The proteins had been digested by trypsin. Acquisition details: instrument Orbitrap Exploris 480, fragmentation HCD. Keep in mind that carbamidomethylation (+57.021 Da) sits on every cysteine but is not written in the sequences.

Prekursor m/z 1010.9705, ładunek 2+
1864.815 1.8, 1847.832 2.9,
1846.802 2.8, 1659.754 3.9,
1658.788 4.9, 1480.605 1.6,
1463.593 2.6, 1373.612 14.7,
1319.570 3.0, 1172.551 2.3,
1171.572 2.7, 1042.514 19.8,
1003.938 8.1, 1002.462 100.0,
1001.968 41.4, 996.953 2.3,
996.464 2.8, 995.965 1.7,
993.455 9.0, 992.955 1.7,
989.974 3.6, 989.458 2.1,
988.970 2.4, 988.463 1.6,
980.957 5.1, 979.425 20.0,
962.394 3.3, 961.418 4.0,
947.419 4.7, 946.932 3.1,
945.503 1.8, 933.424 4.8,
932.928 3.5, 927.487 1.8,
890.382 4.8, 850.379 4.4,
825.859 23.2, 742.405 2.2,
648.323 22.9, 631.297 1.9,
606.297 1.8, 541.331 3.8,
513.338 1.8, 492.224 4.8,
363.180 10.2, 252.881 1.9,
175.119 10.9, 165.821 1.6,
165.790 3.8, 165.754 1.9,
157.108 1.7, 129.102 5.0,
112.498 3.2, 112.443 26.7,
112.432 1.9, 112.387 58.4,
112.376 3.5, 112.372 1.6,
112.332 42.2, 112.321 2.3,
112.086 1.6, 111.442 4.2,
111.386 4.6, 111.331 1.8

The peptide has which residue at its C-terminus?
Arginine (R).

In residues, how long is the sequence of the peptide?
Number of residues: 18.

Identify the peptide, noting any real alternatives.
1. KIEGISNANDESDREGMR [confident, 99%]

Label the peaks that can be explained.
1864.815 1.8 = none, 1847.832 2.9 = none,
1846.802 2.8 = b17+, 1659.754 3.9 = none,
1658.788 4.9 = none, 1480.605 1.6 = y13+,
1463.593 2.6 = y13-NH3+, 1373.612 14.7 = b13+,
1319.570 3.0 = none, 1172.551 2.3 = none,
1171.572 2.7 = b11+, 1042.514 19.8 = b10+,
1003.938 8.1 = none, 1002.462 100.0 = p-NH3++,
1001.968 41.4 = p-H2O++, 996.953 2.3 = none,
996.464 2.8 = none, 995.965 1.7 = none,
993.455 9.0 = none, 992.955 1.7 = none,
989.974 3.6 = none, 989.458 2.1 = none,
988.970 2.4 = none, 988.463 1.6 = none,
980.957 5.1 = none, 979.425 20.0 = y8+,
962.394 3.3 = y8-NH3+, 961.418 4.0 = y8-H2O+,
947.419 4.7 = none, 946.932 3.1 = y17++,
945.503 1.8 = none, 933.424 4.8 = none,
932.928 3.5 = none, 927.487 1.8 = b9+,
890.382 4.8 = y16++, 850.379 4.4 = y7+,
825.859 23.2 = y15++, 742.405 2.2 = b7+,
648.323 22.9 = y5+, 631.297 1.9 = y5-NH3+,
606.297 1.8 = none, 541.331 3.8 = b5+,
513.338 1.8 = a5+, 492.224 4.8 = y4+,
363.180 10.2 = y3+, 252.881 1.9 = none,
175.119 10.9 = y1+, 165.821 1.6 = none,
165.790 3.8 = none, 165.754 1.9 = none,
157.108 1.7 = y1-H2O+, 129.102 5.0 = none,
112.498 3.2 = none, 112.443 26.7 = none,
112.432 1.9 = none, 112.387 58.4 = none,
112.376 3.5 = none, 112.372 1.6 = none,
112.332 42.2 = none, 112.321 2.3 = none,
112.086 1.6 = imm. R-NH3, 111.442 4.2 = none,
111.386 4.6 = none, 111.331 1.8 = none

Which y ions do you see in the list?
y1, y3, y4, y5, y7, y8, y13, y15, y16 and y17.